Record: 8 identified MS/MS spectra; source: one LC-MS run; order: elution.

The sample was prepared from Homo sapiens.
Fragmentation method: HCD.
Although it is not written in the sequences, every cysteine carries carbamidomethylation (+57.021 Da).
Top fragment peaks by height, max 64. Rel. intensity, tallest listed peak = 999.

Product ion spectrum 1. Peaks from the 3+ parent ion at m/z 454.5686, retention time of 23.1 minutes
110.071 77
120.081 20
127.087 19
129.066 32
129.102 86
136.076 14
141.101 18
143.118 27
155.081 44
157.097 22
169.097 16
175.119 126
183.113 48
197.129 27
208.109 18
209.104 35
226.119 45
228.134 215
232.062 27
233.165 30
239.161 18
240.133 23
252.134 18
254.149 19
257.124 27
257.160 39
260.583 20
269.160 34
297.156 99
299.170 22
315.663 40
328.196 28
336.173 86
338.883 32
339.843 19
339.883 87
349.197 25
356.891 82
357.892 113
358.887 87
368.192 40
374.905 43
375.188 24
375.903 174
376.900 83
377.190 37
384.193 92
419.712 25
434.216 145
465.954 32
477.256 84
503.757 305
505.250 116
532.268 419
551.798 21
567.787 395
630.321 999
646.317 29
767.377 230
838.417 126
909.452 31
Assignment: AGVAGPAAHPGVSDR
Match probability: 99%
Ions assigned: {"y1": 175.119, "y6": 630.321, "y6^2": 315.663, "y7": 767.377, "y7^2": 384.193, "y8": 838.417, "y8^2": 419.712, "y9": 909.452, "y10^2": 503.757, "y11^2": 532.268, "y12^2": 567.787, "b2": 129.066, "b3": 228.134, "b4": 299.170, "y7-H2O^2": 375.188, "int. GP-CO": 127.087, "int. GV-CO": 129.102, "int. PA-CO": 141.101, "int. GP": 155.081, "int. GV": 157.097, "int. PA": 169.097, "int. AH": 209.104, "int. AGP": 226.119, "int. PAA": 240.133, "int. PGV": 254.149, "int. AGPA": 297.156, "Imm-H": 110.071}

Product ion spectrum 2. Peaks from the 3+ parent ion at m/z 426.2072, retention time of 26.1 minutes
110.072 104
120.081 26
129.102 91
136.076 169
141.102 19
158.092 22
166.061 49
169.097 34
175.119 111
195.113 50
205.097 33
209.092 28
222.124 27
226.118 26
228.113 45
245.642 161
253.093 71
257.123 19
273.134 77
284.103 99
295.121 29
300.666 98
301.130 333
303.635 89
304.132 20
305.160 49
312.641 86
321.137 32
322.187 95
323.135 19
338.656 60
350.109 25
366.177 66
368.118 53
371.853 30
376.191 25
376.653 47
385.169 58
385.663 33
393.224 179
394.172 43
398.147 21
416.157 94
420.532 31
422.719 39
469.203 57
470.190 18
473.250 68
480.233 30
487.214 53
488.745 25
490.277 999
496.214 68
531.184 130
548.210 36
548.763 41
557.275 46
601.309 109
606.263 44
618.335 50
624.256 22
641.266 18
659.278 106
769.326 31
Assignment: YHDDKQPAFR
Match probability: 99%
Ions assigned: {"y1": 175.119, "y2": 322.187, "y3": 393.224, "y4": 490.277, "y4^2": 245.642, "y5": 618.335, "y8^2": 488.745, "y9^2": 557.275, "y9^3": 371.853, "b2": 301.130, "b3": 416.157, "b4": 531.184, "b5": 659.278, "b6^2": 394.172, "y1-NH3": 158.092, "y2-NH3": 305.160, "y4-NH3": 473.250, "y5-NH3": 601.309, "y7-NH3^2": 422.719, "y8-NH3^2": 480.233, "y9-NH3^2": 548.763, "b3-H2O": 398.147, "b5-H2O": 641.266, "b5-H2O^2": 321.137, "b6-H2O": 769.326, "b6-H2O^2": 385.169, "b6-NH3^2": 385.663, "a2": 273.134, "p-NH3^3": 420.532, "int. PA-CO": 141.102, "int. PA": 169.097, "int. QP": 226.118, "int. HD": 253.093, "int. HDD": 368.118, "int. DDKQ": 487.214, "int. HDDK": 496.214, "Imm-H": 110.072, "Imm-F": 120.081, "Imm-Y": 136.076}

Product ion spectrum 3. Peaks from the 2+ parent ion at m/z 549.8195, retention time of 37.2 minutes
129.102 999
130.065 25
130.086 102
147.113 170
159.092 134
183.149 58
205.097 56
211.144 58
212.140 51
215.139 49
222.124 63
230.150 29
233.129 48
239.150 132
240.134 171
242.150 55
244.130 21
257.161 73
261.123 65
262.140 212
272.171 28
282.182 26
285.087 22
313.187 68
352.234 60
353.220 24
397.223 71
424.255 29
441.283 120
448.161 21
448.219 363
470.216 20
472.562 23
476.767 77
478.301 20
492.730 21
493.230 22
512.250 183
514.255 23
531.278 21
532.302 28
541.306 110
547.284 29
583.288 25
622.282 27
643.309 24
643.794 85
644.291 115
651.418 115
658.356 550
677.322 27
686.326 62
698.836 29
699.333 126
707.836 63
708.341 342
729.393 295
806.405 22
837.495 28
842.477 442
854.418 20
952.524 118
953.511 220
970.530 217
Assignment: KQLAPIWDK
Match probability: 99%
Ions assigned: {"y1": 147.113, "y2": 262.140, "y3": 448.219, "y5": 658.356, "y6": 729.393, "y7": 842.477, "y8": 970.530, "b2": 257.161, "b4": 441.283, "b6": 651.418, "b7": 837.495, "b8": 952.524, "b8^2": 476.767, "y1-H2O": 129.102, "y1-NH3": 130.086, "y2-H2O": 244.130, "y8-NH3": 953.511, "b2-H2O": 239.150, "b2-NH3": 240.134, "b3-H2O": 352.234, "b3-NH3": 353.220, "b4-NH3": 424.255, "b4-H2O^2": 212.140, "p-NH3^2": 541.306, "int. PI-CO": 183.149, "int. PI": 211.144, "int. QL": 242.150, "int. LAP": 282.182, "int. QLA": 313.187, "int. PIW": 397.223, "int. PIWD": 512.250, "Imm-W": 159.092}

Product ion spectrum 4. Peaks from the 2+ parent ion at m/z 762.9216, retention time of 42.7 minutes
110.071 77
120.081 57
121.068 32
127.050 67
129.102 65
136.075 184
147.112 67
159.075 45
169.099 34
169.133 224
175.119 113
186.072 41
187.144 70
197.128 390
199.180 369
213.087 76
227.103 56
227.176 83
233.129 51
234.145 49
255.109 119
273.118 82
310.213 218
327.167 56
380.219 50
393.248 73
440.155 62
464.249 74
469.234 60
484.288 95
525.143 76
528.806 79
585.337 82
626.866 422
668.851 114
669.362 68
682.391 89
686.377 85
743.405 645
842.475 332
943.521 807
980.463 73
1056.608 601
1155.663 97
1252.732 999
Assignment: GSQPVLTVGTTHISK
Match probability: 99%
Ions assigned: {"y1": 147.112, "y2": 234.145, "y4": 484.288, "y5": 585.337, "y6": 686.377, "y7": 743.405, "y8": 842.475, "y9": 943.521, "y10": 1056.608, "y10^2": 528.806, "y11": 1155.663, "y12": 1252.732, "y12^2": 626.866, "b3": 273.118, "b5": 469.234, "y1-H2O": 129.102, "y6-NH3": 669.362, "y13-NH3^2": 682.391, "b2-H2O": 127.050, "b3-H2O": 255.109, "int. GT": 159.075, "int. PV-CO": 169.133, "int. PV": 197.128, "int. PVL": 310.213, "Imm-H": 110.071}

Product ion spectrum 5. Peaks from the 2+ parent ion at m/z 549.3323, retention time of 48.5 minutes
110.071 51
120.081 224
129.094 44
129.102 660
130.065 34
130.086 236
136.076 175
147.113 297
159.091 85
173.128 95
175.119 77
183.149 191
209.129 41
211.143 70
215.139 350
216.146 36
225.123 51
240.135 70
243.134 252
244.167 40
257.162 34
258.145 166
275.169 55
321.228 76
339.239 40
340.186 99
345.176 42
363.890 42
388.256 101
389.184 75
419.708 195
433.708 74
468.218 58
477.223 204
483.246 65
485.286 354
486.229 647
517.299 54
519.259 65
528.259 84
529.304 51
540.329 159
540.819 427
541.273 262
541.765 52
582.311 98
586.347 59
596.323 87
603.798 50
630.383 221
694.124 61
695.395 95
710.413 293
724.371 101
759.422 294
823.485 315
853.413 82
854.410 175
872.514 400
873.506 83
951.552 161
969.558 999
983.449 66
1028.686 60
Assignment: KPLELELQK
Match probability: 99%
Ions assigned: {"y1": 147.113, "y2": 275.169, "y3": 388.256, "y4": 517.299, "y5": 630.383, "y6": 759.422, "y7": 872.514, "y8": 969.558, "y8^2": 485.286, "b3": 339.239, "b6": 710.413, "b7": 823.485, "b8": 951.552, "y1-H2O": 129.102, "y1-NH3": 130.086, "y2-H2O": 257.162, "y2-NH3": 258.145, "b2-NH3": 209.129, "b3-H2O": 321.228, "p-H2O^2": 540.329, "p-NH3^2": 540.819, "int. PL-CO": 183.149, "int. PL": 211.143, "int. LE-CO": 215.139, "int. LE-H2O": 225.123, "int. LE": 243.134, "int. PLE": 340.186, "int. PLELE": 582.311, "int. PLELEL": 695.395}

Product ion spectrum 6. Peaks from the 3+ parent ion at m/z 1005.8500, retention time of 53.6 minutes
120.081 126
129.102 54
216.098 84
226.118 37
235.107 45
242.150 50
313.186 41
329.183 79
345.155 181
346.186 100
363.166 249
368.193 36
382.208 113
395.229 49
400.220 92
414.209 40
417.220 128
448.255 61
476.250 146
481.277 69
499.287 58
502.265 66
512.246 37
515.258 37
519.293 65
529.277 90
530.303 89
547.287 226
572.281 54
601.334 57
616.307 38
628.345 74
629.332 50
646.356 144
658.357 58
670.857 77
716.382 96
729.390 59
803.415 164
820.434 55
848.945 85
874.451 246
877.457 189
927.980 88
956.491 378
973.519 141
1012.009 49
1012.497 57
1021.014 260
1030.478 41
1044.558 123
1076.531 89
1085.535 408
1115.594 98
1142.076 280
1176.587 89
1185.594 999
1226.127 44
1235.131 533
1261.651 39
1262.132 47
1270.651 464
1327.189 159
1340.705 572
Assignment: FSQLAVSLEEGTGGGGGKPQAAVASWLAGGGR
Match probability: 99%
Ions assigned: {"y4": 346.186, "y5": 417.220, "y6": 530.303, "y7": 716.382, "y8": 803.415, "y9": 874.451, "y10": 973.519, "y11": 1044.558, "y12": 1115.594, "y14": 1340.705, "y14^2": 670.857, "y18^2": 820.434, "y19^2": 848.945, "y20^2": 877.457, "y21^2": 927.980, "y22^2": 956.491, "y23^2": 1021.014, "y24^2": 1085.535, "y25^2": 1142.076, "y26^2": 1185.594, "y27^2": 1235.131, "y28^2": 1270.651, "y29^2": 1327.189, "b2": 235.107, "b3": 363.166, "b4": 476.250, "b5": 547.287, "b6": 646.356, "y23-H2O^2": 1012.009, "y23-NH3^2": 1012.497, "y24-H2O^2": 1076.531, "y26-H2O^2": 1176.587, "y27-H2O^2": 1226.127, "y28-H2O^2": 1261.651, "y28-NH3^2": 1262.132, "b3-H2O": 345.155, "b5-H2O": 529.277, "b6-H2O": 628.345, "b6-NH3": 629.332, "a4": 448.255, "a5": 519.293, "int. SQ": 216.098, "int. PQ": 226.118, "int. QL": 242.150, "int. QLA": 313.186, "int. SQL": 329.183, "int. PQAA": 368.193, "int. SQLA": 400.220, "Imm-F": 120.081}

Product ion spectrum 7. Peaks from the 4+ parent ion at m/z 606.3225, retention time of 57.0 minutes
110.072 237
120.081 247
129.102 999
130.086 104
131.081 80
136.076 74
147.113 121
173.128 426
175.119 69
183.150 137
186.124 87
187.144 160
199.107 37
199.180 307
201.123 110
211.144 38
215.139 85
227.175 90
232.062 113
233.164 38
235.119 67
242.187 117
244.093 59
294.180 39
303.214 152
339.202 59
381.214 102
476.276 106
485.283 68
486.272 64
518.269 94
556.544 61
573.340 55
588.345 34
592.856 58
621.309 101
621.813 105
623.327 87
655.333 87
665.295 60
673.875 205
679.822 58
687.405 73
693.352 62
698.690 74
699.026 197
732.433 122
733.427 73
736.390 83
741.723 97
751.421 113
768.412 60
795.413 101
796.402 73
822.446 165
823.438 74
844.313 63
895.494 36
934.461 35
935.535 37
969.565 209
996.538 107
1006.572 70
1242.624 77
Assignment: SIKPLQFHIFAEDQLHHSFK
Match probability: 99%
Ions assigned: {"y1": 147.113, "y2": 294.180, "y3": 381.214, "y4": 518.269, "y5": 655.333, "y6": 768.412, "y11^2": 679.822, "y17^3": 698.690, "b2": 201.123, "b8^2": 476.276, "y1-H2O": 129.102, "y1-NH3": 130.086, "a2": 173.128, "int. PLQ": 339.202, "int. PLQF": 486.272, "int. PLQFH": 623.327, "Imm-H": 110.072, "Imm-F": 120.081}

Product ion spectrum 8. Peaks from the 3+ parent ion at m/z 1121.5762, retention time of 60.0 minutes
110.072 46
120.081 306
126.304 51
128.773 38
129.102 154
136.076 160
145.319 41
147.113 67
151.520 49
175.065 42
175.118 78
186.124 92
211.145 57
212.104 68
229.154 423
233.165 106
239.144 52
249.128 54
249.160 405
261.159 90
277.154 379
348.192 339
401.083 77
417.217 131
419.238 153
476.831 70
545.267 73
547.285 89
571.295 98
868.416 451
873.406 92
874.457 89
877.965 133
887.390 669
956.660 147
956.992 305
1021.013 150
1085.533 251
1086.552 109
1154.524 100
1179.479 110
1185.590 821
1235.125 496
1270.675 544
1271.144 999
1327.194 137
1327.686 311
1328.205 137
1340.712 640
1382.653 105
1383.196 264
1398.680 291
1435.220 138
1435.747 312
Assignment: LYAFSQLAVSLEEGTGGGGGKPQAAVASWLAGGGR
Match probability: 90%
Ions assigned: {"y1": 175.118, "y5": 417.217, "y9": 874.457, "y14": 1340.712, "y23^2": 1021.013, "y24^2": 1085.533, "y26^2": 1185.590, "y27^2": 1235.125, "y29^2": 1327.194, "b2": 277.154, "b3": 348.192, "a2": 249.160, "Imm-F": 120.081, "Imm-Y": 136.076, "y29^2 M+1": 1327.686}